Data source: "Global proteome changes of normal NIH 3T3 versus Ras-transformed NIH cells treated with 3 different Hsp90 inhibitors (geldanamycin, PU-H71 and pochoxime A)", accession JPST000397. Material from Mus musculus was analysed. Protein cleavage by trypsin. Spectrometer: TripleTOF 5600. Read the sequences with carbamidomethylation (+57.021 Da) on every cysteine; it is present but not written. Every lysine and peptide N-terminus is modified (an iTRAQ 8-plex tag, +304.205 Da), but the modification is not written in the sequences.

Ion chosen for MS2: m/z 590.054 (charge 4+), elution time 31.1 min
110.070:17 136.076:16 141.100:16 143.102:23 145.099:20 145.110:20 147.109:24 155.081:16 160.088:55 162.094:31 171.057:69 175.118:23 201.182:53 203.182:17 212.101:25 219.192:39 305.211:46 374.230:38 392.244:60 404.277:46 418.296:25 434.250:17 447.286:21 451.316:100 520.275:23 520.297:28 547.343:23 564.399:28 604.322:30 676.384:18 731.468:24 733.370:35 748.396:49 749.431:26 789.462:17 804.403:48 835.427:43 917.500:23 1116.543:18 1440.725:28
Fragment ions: 175.118 y1 +R, 748.396 y6, 835.427 y7 +S, 1116.543 y10 +GSH, 1440.725 y14, 392.244 b1 +S, 604.322 b3 +PD, 733.370 b4 +E, 804.403 b5 +A, 917.500 b6 +L, 212.101 int(PGG), 110.070 immonium H, 136.076 immonium Y, 305.211 tag ion
Candidate sequences:
- SPDEALPGGLGSHSPYALER (good)
Chemical formula: C96[13C]7H161N28[15N]O34 | Bonds covered: 9 of 19 | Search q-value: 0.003 | From protein: Protein PRRC2B (Prrc2b, Q7TPM1)